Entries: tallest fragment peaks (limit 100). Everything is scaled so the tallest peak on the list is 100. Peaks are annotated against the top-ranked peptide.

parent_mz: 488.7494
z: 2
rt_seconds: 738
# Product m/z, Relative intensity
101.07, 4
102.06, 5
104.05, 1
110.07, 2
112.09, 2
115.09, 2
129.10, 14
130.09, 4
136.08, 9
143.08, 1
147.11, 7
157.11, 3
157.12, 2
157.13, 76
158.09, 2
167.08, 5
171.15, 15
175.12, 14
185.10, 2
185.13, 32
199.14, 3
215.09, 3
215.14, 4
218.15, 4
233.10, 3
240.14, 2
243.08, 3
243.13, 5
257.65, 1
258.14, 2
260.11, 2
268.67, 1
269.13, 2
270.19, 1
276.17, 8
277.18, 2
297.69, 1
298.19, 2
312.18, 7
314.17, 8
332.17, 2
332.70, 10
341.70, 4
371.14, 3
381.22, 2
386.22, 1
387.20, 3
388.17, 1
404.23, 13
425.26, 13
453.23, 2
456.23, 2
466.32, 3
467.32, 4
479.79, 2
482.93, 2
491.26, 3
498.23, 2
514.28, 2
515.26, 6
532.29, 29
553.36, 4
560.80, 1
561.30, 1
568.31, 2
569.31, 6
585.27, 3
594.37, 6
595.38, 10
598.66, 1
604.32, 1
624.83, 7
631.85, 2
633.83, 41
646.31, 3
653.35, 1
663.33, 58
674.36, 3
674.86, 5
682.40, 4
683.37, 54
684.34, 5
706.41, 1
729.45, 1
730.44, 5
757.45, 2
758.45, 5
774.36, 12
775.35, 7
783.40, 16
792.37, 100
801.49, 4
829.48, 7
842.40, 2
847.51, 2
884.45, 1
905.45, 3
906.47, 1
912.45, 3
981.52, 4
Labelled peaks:
immonium Q 101.07
immonium E 102.06
immonium M 104.05
immonium R-NH3 112.09
y1-H2O 157.11
a2 157.13
y1-NH3 158.09
y1 175.12
b2 185.13
internal LE-CO 215.14
internal LE 243.13
y4-NH3²⁺ 258.14
internal MQ 260.11
y2 276.17
b3 314.17
y5²⁺ 332.17
y3-NH3 387.20
internal MQQ 388.17
y3 404.23
y7²⁺ 453.23
y4-H2O 514.28
y4-NH3 515.26
y4 532.29
y5 663.33
y6-H2O 774.36
y6-NH3 775.35
y6 792.37
y7 905.45
Suggested sequence: ALEMQQTR (99%)
Mods: none
Calculated mass: 975.4808 Da
Precursor mass error: +3.6 ppm
Protein: Quinone-modifying oxidoreductase subunit QmoC (SAMN02745219_03062, A0A1M6L5C9)
Measured neutral mass: 975.484 Da

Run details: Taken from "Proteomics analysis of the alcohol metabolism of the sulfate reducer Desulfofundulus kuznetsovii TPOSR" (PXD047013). organism=Desulfofundulus sp. TPOSR. Recorded for this sample: strain: TPOSR (DSM 110707); genome: GCF_011393055.1; material: cells; treatment: lactate (20 mM) as electron donor; time: mid-exponential phase. Digestion of the proteins employed trypsin. For these measurements the instrument was Orbitrap Exploris 480 and fragmentation was done by HCD.